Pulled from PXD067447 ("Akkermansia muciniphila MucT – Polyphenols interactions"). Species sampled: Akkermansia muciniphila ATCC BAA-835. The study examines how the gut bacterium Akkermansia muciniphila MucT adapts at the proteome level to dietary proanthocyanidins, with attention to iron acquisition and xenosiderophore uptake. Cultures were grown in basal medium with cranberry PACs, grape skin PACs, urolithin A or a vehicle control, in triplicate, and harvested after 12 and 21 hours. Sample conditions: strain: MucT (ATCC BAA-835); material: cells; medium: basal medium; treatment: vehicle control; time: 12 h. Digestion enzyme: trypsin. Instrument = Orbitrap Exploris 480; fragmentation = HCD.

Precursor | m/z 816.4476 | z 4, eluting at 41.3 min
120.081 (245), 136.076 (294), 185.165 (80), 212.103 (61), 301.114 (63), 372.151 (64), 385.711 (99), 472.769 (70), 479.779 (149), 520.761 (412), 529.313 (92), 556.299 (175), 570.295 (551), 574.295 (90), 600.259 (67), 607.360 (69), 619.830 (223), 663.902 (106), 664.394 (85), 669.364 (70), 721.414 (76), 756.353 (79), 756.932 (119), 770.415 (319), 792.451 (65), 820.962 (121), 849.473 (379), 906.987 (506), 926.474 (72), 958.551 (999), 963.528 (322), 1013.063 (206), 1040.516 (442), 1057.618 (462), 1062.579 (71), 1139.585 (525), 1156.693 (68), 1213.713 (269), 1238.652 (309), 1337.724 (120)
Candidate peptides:
#1 VSQVIHDFNVVVIDGGAADLGVVPGSKLAVMR (99%)
Mods: none
Formula: C145H240N40O43S
Calculated mass: 3261.7544 Da
Error: +2.1 ppm
Matched intensity: 82%
Cleavages seen: 16 of 31
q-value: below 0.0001
From protein: Uncharacterized protein (Amuc_1229, B2URG9)
Location: 183-214
Protein's organism: Akkermansia muciniphila
Neutral mass: 3261.761 Da
Peak identities: immonium F = 120.081, int DGGA = 301.114, y9²⁺ = 479.779, b9²⁺ = 520.761, y10²⁺ = 529.313, b10²⁺ = 570.295, y12²⁺ = 607.360, b11²⁺ = 619.830, y13²⁺ = 663.902, b12²⁺ = 669.364, y14²⁺ = 721.414, y15²⁺ = 756.932, y16²⁺ = 792.451, y17²⁺ = 820.962, y18²⁺ = 849.473, y19²⁺ = 906.987, b8 = 926.474, y9 = 958.551, y20²⁺ = 963.528, y21²⁺ = 1013.063, b9 = 1040.516, y10 = 1057.618, b10 = 1139.585, y11 = 1156.693, y12 = 1213.713, b11 = 1238.652, b12 = 1337.724